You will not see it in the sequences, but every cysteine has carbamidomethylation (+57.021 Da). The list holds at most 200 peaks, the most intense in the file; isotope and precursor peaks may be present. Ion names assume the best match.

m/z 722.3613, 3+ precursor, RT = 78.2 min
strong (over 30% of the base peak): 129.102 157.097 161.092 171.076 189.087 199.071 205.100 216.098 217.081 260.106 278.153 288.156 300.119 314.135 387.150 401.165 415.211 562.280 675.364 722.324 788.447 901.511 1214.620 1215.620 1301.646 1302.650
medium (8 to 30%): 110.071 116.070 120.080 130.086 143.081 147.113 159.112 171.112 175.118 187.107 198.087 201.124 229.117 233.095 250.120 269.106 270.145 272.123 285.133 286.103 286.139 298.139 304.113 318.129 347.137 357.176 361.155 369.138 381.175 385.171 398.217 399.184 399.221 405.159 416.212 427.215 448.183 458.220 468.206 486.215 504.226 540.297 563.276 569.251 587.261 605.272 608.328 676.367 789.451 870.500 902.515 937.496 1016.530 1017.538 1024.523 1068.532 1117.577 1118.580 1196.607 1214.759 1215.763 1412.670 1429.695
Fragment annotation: 110.071 Imm-H; 120.080 Imm-F; 129.102 y1-H2O+; 130.086 y1-NH3+; 147.113 y1+; 161.092 a2+; 171.076 b2-H2O+; 189.087 b2+; 270.145 internal-SVT-H2O; 278.153 y2+; 286.103 internal-SES-H2O; 286.139 internal-SPT; 288.156 internal-SVT; 300.119 b3-H2O+; 304.113 internal-SES; 314.135 internal-PTD; 318.129 b3+; 347.137 internal-MQS; 361.155 internal-TMQ; 387.150 b4-H2O+; 398.217 internal-LFH; 401.165 internal-SPTD; 405.159 b4+; 415.211 y3+; 416.212 y3+ isotope; 427.215 internal-PTDI; 448.183 internal-TMQS; 486.215 b5-H2O+; 504.226 b5+; 562.280 y4+; 587.261 b6-H2O+; 605.272 b6+; 675.364 y5+; 676.367 y5+ isotope; 788.447 y6+; 789.451 y6+ isotope
Best candidate: TSESVTMQSPTDILLFHMK
Match probability: 99%
Chemical formula: C94H153N23O31S2 | Calculated monoisotopic mass: 2164.0544 Da | Mass error: +3.5 ppm | Protein match: Collagen alpha-2(VI) chain (COL6A2, P12110) | Position in protein: 53-71 | Protein's organism: Homo sapiens | Precursor neutral mass: 2164.062 Da | Order not shown by the fragments: T1-S2, M7-I13

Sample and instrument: The sample was sourced from Homo sapiens. Conditions of this sample: clinical group: histologically normal; time: adult; material: ovary; extract: basic reversed-phase peptide fractionation; method: basic reversed-phase fractionation, LTQ Orbitrap Elite; fraction: 04. Precursors were fragmented using HCD.